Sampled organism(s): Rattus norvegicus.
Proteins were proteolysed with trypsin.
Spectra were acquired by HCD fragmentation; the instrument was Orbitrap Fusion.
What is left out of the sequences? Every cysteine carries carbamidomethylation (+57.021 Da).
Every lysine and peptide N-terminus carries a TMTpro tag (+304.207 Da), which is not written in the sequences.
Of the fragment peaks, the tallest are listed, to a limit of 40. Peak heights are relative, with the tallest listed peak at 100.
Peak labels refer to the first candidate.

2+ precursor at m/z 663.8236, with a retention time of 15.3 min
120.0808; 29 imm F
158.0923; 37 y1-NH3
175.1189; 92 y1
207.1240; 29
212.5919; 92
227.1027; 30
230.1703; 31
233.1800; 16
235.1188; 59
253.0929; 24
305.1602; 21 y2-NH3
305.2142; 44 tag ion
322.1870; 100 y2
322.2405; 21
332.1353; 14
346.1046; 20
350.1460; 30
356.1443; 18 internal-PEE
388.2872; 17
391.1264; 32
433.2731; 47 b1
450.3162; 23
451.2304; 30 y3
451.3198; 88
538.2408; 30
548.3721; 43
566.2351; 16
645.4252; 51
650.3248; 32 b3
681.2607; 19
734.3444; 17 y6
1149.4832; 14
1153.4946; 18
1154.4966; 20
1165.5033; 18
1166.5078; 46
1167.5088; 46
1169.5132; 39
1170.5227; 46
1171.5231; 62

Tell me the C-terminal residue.
Arginine (R).

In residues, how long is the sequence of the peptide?
Number of residues: 8.

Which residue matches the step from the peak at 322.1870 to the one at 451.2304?
The step is 129.0434; glutamate (E) has residue mass 129.0426 and matches it.

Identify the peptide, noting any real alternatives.
QCGPEEFR (high)